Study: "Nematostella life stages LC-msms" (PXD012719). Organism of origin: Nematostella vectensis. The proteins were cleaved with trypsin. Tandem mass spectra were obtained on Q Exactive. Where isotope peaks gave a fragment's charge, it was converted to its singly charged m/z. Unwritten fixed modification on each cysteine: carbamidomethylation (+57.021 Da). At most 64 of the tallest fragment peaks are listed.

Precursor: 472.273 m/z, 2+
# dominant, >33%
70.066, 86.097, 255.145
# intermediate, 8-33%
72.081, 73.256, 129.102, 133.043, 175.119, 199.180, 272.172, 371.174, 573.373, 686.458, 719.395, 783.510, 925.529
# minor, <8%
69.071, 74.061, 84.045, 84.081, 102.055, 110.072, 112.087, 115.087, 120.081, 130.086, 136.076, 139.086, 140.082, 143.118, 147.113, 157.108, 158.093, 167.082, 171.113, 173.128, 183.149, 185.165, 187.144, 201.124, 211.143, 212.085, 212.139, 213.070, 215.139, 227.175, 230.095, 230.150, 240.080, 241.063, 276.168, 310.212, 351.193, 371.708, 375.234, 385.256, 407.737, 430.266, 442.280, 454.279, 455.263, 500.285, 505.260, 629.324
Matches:
1) CPIVVVTR - 0.99
Mods: only the fixed ones
Elemental formula: C41H74N12O11S
Backbone bonds with an ion: 6 of 7
Organism: Nematostella vectensis
Observed mass: 942.531 Da
Order not shown by the fragments: none
Annotated peaks: {"70.066": "immonium P", "72.081": "immonium V", "74.061": "immonium T", "86.097": "immonium L/I", "112.087": "immonium R-NH3", "133.043": "a(1)", "157.108": "y(1)-H2O", "158.093": "y(1)-NH3", "173.128": "VT-CO internal", "175.119": "y(1)", "183.149": "PI-CO internal", "201.124": "VT internal", "211.143": "PI internal", "230.095": "a(2)", "240.080": "b(2)-H2O", "276.168": "y(2)", "310.212": "PIV internal", "371.174": "b(3)", "375.234": "y(3)", "573.373": "y(5)", "686.458": "y(6)", "783.510": "y(7)"}